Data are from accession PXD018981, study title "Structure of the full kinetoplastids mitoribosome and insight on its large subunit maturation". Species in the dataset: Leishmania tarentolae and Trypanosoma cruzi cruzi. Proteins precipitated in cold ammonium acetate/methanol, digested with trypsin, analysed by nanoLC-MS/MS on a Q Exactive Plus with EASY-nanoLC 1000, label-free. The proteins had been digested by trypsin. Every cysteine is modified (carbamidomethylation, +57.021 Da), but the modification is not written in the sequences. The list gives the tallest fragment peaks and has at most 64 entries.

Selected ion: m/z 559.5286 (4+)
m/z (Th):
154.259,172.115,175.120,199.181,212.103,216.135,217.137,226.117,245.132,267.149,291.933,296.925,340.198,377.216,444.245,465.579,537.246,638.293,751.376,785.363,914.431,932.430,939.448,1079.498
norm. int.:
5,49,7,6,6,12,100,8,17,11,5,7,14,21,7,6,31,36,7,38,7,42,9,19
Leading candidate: MILSKDEPNKFFFTCTTR 99%
Calculated mass: 2234.0864 Da | Bond coverage: 9 of 17 | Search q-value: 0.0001
Annotation:
175.120: y1
212.103: int. PN
216.135: int. SK
217.137: a2
245.132: b2
340.198: int. PNK
377.216: y3
444.245: int. LSKD
537.246: y4
638.293: y5
785.363: y6
932.430: y7
939.448: y15^2
1079.498: y8